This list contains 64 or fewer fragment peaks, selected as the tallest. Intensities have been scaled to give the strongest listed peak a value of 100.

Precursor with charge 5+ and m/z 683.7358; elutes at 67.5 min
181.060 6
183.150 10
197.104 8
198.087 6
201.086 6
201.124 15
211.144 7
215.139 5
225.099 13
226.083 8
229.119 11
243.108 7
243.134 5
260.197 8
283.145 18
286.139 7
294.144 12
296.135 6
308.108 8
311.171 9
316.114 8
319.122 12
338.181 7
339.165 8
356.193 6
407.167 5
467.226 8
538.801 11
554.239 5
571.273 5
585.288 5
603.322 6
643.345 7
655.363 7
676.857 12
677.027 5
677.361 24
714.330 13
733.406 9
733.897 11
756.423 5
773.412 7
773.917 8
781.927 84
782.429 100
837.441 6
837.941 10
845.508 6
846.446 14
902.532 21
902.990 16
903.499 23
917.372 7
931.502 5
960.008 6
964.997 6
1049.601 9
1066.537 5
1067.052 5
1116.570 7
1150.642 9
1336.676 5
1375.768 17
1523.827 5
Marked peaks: 201.124 [a2] | 229.119 [b2] | 260.197 [y2] | 714.330 [b7] | 845.508 [y8] | 902.532 [y9] | 1049.601 [y10] | 1150.642 [y11]
Shortlist:
1. VEAEDLGVYYC[+57.0215]FQGSHFPYTFGGGTKLEIK selected as M+2 | 0.60

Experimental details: The protease here was trypsin. Instrument = Q Exactive; fragmentation = HCD.